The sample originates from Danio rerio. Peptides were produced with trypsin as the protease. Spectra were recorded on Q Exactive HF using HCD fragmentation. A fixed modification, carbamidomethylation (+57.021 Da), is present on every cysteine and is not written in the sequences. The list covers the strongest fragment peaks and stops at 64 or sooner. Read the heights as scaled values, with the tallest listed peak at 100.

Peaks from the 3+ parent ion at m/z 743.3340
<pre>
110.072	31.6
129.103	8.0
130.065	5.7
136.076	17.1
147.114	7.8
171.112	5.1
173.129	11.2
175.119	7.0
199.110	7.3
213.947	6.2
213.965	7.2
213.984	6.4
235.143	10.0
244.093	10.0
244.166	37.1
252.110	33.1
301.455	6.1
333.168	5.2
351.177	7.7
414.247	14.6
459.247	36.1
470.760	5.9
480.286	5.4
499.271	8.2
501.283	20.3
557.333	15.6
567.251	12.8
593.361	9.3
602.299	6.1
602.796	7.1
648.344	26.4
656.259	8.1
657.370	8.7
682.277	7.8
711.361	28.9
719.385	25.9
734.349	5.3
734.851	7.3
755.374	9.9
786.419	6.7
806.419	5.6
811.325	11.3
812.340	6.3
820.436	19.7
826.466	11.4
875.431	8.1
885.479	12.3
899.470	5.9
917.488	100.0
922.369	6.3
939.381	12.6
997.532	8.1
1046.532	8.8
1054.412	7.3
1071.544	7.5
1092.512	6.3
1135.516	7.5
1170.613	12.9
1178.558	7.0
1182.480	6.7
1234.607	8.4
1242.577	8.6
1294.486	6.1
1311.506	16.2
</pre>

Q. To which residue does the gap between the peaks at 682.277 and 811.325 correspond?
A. The step is 129.048; glutamate (E) has residue mass 129.043 and matches it.

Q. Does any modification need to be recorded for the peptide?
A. Yes, this peptide has deamidation on N3.

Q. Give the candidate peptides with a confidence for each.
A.
- NHN(deam)SIDEQDQEPTAFSPAAR, 95%

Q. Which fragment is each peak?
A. 110.07 immonium H, 175.12 y1, 199.11 y4-NH3^2, 244.09 internal-QD, 252.11 b2, 414.25 y4, 459.25 y9^2, 501.28 y5, 567.25 b5, 648.34 y6, 656.26 b11^2, 682.28 b6, 719.39 y7, 811.33 b7, 820.44 y8, 899.47 y9-H2O, 917.49 y9, 922.37 b8-NH3, 939.38 b8, 1046.53 y10, 1054.41 b9, 1182.48 b10, 1294.49 b11-NH3, 1311.51 b11

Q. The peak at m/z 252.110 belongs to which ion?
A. The ion b2 accounts for m/z 252.110: the first 2 residues (NH), charge 1+.

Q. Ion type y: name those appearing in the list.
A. y1, y4, y5, y6, y7, y8, y9 and y10.